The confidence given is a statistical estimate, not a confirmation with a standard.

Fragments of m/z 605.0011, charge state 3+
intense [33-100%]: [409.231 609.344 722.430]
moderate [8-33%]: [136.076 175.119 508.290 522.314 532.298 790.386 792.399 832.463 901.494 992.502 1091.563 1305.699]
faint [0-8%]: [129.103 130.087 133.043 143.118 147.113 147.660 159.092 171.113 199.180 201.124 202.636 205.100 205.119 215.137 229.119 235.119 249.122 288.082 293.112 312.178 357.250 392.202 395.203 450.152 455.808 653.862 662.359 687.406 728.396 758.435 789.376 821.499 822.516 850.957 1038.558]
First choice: IGSLHPGLGC[Carbamidomethyl]VLSLPHR (confidence 0.99)
Chemical formula: C80H133N25O21S
Calculated monoisotopic mass: 1811.9829 Da
Matched intensity: 66%
From protein: IQ motif and SEC7 domain-containing protein 1 (IQSEC1, Q6DN90)
Residues: 735-751
Species: Homo sapiens
Marked peaks: immonium C(cam) = 133.04 | a2 = 143.12 | b2 = 171.11 | y1 = 175.12 | internal SL = 201.12 | y3 2+ = 205.12 | internal HP = 235.12 | y2 = 312.18 | y3-NH3 = 392.20 | internal GSLH = 395.20 | y3 = 409.23 | b5 = 508.29 | y4 = 522.31 | y5 = 609.34 | b7 = 662.36 | y6 = 722.43 | y7 = 821.50 | b9 = 832.46 | b10 = 992.50 | y9 = 1038.56 | b11 = 1091.56 | y12 = 1305.70

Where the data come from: Species sampled: Homo sapiens. Sample details: run type: fraction series; strain: Hep3B; material: cells; health: hepatocellular carcinoma; method: Q Exactive, data-dependent LC-MS/MS; fraction: fraction 19. Fragmentation | HCD.